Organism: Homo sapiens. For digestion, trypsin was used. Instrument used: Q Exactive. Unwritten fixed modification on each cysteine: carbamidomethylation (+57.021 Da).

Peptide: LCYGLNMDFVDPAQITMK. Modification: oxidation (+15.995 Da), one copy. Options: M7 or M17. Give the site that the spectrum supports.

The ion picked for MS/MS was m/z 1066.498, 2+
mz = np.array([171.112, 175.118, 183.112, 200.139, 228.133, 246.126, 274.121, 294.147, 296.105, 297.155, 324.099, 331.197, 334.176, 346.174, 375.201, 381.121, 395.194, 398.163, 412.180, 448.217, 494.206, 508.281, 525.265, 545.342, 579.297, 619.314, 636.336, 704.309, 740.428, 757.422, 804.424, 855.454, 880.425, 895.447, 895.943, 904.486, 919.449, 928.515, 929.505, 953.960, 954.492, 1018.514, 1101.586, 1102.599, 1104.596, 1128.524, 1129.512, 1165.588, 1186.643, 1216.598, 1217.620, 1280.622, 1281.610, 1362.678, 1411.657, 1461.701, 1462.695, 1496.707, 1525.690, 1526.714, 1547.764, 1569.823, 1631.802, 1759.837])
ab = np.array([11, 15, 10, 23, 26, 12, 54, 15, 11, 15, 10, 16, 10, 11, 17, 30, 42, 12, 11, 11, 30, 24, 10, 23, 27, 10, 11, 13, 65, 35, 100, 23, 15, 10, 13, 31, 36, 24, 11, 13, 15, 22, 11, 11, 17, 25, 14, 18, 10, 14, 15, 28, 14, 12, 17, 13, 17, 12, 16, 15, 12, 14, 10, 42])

Assigned site M17: LCYGLNMDFVDPAQITM[+15.9949]K. What is seen for y3 at 395.194, y7 at 804.424 and y8 at 919.449 fits M17 and does not fit M7.

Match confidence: high
Marked peaks: 246.126 = a2; 274.121 = b2; 294.147 = y2; 297.155 = PAQ internal; 331.197 = y3-CH4SO; 334.176 = YGL internal; 381.121 = CYG internal; 395.194 = y3; 412.180 = DPAQ internal; 448.217 = YGLN internal; 494.206 = b4; 508.281 = y4; 619.314 = y5-NH3; 636.336 = y5; 704.309 = b6-NH3; 740.428 = y7-CH4SO; 804.424 = y7; 855.454 = y8-CH4SO; 919.449 = y8; 1018.514 = y9; 1101.586 = y10-CH4SO; 1102.599 = y10-CH4SO isotope; 1165.588 = y10; 1280.622 = y11; 1411.657 = y12; 1461.701 = y13-CH4SO; 1462.695 = y13-CH4SO isotope; 1525.690 = y13; 1631.802 = y15-CH4SO